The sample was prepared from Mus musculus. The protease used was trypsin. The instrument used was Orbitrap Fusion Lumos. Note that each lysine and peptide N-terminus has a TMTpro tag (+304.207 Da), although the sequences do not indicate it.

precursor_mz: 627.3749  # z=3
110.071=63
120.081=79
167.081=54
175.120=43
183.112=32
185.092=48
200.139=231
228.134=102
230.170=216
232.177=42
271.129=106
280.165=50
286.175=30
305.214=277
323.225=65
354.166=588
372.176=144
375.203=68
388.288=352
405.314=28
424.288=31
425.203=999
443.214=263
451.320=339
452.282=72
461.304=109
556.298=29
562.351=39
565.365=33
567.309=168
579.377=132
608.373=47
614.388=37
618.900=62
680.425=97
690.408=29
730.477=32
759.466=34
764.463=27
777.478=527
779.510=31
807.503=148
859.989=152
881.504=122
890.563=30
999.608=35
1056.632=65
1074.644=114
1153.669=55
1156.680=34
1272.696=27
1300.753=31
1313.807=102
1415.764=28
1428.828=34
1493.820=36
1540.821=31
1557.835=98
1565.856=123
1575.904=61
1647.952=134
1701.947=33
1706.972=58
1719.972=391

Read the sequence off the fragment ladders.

Taking the precursor at m/z 627.3749 with its charge of 3+, we get a neutral mass of 1879.103 Da.

y series read C-terminus first; origin at water plus a proton (19.018):
y1 451.320: +432.302 = K(+304.21)
y? 881.504: +430.184 = residues not identified by this step
y? 1313.807: +432.303 = K(+304.21)
y? 1428.828: +115.021 = D
Remainder from the last y ion to MH+: 451.28 = F with the terminal +304.21

Start at 1.007 (a proton) and follow the b series from the N-terminus:
b1 452.282: +451.275 = F with the terminal +304.21
b2 567.309: +115.027 = D
b3 999.608: +432.299 = K(+304.21)
b4 1056.632: +57.024 = G
b6 1300.753: +244.121 = a gap (could be F + P, or L/I + M, in either order)
The last b ion falls 561.35 short of MH+ minus water, which corresponds to a gap (could be E + K(+304.21), in either order)

Between the cleavages of b 1300.753 and y 451.320, by the precursor mass: 129.04 = E

Reading, N- to C-terminus: FDKG[244.121]EK (unresolved stretches are given as masses).

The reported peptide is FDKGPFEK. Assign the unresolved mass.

- PF: calculated 244.121, observed 244.121
Its calculated mass is 1879.103 Da, and the precursor gives 1879.103.

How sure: 99%
Assigned peaks: y1 at 451.320, y5 at 881.504, y6 at 1313.807, y7 at 1428.828, b1 at 452.282, b2 at 567.309, b3 at 999.608, b4 at 1056.632, b6 at 1300.753, y2-H2O at 562.351, a1 at 424.288, F immonium at 120.081, whole tag at 305.214